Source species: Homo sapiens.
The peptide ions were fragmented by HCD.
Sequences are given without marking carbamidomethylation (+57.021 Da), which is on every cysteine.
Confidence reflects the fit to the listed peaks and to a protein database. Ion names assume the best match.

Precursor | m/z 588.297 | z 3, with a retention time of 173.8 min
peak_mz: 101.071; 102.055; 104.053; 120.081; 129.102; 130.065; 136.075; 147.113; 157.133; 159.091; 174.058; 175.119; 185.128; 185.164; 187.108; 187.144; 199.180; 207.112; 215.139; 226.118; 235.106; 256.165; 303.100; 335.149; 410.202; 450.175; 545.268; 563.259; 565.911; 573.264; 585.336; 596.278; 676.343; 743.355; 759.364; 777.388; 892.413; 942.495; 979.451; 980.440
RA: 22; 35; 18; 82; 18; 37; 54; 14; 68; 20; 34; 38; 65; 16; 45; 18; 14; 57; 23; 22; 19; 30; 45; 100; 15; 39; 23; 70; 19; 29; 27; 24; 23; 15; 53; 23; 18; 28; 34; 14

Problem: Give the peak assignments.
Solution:
y1: 175.119
y2: 335.149
y3: 450.175
y4: 563.259
y5: 676.343
y6: 777.388
y7: 892.413
y8: 979.451
b2: 185.128
b3: 256.165
a2: 157.133
internal VS: 187.108
internal TL-CO: 187.144
internal TL: 215.139
internal PQ: 226.118
Imm-Q: 101.071
Imm-F: 120.081

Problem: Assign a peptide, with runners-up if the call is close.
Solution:
- ALAFGPQVSDTLLDCR | 99%

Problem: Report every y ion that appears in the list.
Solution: y1, y2, y3, y4, y5, y6, y7 and y8.

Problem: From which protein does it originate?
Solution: Dynactin subunit 1 (DCTN1, Q14203), residues 816 to 831.

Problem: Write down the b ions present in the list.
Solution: b2 and b3.